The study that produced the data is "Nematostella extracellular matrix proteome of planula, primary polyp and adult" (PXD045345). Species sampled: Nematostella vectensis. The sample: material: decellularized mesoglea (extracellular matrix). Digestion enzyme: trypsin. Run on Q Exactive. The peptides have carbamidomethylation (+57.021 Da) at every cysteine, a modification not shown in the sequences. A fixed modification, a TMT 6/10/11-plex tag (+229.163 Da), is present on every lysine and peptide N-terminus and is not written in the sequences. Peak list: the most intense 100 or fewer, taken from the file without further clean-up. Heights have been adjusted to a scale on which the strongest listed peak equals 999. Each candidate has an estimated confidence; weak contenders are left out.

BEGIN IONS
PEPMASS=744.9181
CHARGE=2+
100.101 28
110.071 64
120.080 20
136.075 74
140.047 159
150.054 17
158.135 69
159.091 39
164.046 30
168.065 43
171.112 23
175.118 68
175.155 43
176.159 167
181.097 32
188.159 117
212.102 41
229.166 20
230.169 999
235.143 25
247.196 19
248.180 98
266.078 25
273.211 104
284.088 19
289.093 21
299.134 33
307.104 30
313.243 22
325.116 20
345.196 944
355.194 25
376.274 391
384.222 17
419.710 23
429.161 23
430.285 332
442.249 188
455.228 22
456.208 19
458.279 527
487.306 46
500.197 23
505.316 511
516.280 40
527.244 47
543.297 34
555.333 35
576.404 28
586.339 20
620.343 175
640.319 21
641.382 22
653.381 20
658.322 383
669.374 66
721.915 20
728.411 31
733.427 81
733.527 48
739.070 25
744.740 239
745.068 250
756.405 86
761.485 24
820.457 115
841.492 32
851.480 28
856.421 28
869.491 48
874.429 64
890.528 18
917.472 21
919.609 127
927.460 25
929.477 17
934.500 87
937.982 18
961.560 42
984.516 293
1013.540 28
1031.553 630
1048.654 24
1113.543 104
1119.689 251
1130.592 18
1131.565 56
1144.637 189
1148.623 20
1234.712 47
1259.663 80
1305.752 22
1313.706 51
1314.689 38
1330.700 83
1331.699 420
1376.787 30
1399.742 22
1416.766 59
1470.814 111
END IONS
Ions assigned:
| m/z | ion |
|---|---|
| 212.102 | internal-PN |
| 230.169 | intact tag |
| 299.134 | internal-PNS |
| 345.196 | b1 |
| 376.274 | y1 |
| 430.285 | a2 |
| 458.279 | b2 |
| 487.306 | y2-H2O |
| 505.316 | y2 |
| 516.280 | y7++ |
| 527.244 | internal-PNSLD |
| 555.333 | b3 |
| 620.343 | y3 |
| 641.382 | a4 |
| 669.374 | b4 |
| 728.411 | a5 |
| 733.427 | y4 |
| 756.405 | b5 |
| 820.457 | y5 |
| 841.492 | a6 |
| 851.480 | b6-H2O |
| 869.491 | b6 |
| 917.472 | y6-NH3 |
| 934.500 | y6 |
| 984.516 | b7 |
| 1013.540 | y7-H2O |
| 1031.553 | y7 |
| 1144.637 | y8 |
Sequence: DLPNSLDEK
Certainty: 99%
Elemental formula: C59[13C]8H111N13[15N]2O22
Error: -1.4 ppm
Share of listed intensity explained: 56%
Cleavages seen: 8 of 8
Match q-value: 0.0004
Protein: ADP-ribosylation factor-like protein 8B (NEMVEDRAFT_v1g236613, A7RT65)
Organism: Nematostella vectensis
Order taken from the database: none